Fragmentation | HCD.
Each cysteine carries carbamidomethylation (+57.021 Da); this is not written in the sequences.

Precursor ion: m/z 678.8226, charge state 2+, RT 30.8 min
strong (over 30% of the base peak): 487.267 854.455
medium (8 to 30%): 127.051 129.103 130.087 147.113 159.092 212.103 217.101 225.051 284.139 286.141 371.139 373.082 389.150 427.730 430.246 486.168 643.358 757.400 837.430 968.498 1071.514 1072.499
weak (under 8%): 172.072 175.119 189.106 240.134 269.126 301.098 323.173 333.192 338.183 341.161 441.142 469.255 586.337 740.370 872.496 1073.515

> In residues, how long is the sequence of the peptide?
Residue count: 12.

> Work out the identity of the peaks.
147.113 = y1; 333.192 = y2; 430.246 = y3; 487.267 = y4; 586.337 = y5; 643.358 = y6; 757.400 = y7; 854.455 = y8; 427.730 = y8++; 968.498 = y9; 389.150 = b3; 129.103 = y1-H2O; 130.087 = y1-NH3; 469.255 = y4-H2O; 740.370 = y7-NH3; 837.430 = y8-NH3; 371.139 = b3-H2O; 486.168 = b4-NH3; 172.072 = NG internal; 212.103 = NP internal; 269.126 = PNG internal; 284.139 = PW internal; 341.161 = GPW internal; 159.092 = imm(W)

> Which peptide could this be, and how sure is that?
DLCNPNGVGPWK
Conf.: 0.99

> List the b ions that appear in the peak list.
b3.

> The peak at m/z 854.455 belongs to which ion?
m/z: 854.455 | Ion: y8 | Description: the last 8 residues (PNGVGPWK), charge 1+

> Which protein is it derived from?
Phenylethanolamine N-methyltransferase (PNMT, P11086), residues 46 to 57.

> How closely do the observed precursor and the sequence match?
Theory gives m/z 678.8219; the error is then +1.1 ppm.